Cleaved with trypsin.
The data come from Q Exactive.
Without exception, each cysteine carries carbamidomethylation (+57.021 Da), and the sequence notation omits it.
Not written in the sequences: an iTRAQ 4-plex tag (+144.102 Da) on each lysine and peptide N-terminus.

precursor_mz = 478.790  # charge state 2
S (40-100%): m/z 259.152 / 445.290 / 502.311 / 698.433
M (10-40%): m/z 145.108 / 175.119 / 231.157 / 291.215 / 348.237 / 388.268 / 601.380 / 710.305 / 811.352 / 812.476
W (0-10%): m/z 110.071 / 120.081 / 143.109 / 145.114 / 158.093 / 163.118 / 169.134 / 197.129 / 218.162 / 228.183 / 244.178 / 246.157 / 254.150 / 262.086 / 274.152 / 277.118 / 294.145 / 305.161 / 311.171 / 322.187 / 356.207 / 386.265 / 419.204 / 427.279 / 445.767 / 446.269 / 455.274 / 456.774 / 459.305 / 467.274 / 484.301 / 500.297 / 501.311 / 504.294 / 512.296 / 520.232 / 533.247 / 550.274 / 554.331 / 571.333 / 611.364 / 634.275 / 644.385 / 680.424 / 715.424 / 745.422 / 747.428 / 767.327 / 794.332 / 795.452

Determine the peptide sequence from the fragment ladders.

The precursor ion at m/z 478.790 carries charge 2+, so its neutral mass is 955.565 Da.

y ladder as read from the C-terminus, with water plus a proton (19.018) as the base:
y1 291.215: +272.197 = K(+144.10)
y2 348.237: +57.022 = G
y3 445.290: +97.053 = P
y4 502.311: +57.021 = G
y5 601.380: +99.069 = V
y6 698.433: +97.053 = P
Last y -> MH+ (whole peptide): 258.14 = N with the terminal +144.10

b-ion series, N-terminus onward, starting at 1.007 (a proton):
b1 259.152: +258.145 = N with the terminal +144.10
b2 356.207: +97.055 = P
b3 455.274: +99.067 = V
b4 512.296: +57.022 = G
Subtracting water and the last b ion from MH+: 426.27 = residues left unassigned

The spectrum matches NPVGPGK, whose calculated mass is 955.569 Da.

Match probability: 0.99
Ion assignments:
* 291.215 = y1
* 348.237 = y2
* 445.290 = y3
* 502.311 = y4
* 601.380 = y5
* 698.433 = y6
* 259.152 = b1
* 356.207 = b2
* 455.274 = b3
* 512.296 = b4
* 484.301 = y4-18
* 231.157 = a1
* 427.279 = a3
* 169.134 = internal-PV-28
* 197.129 = internal-PV
* 254.150 = internal-PVG
* 311.171 = internal-VGPG
* 145.108 = cleaved tag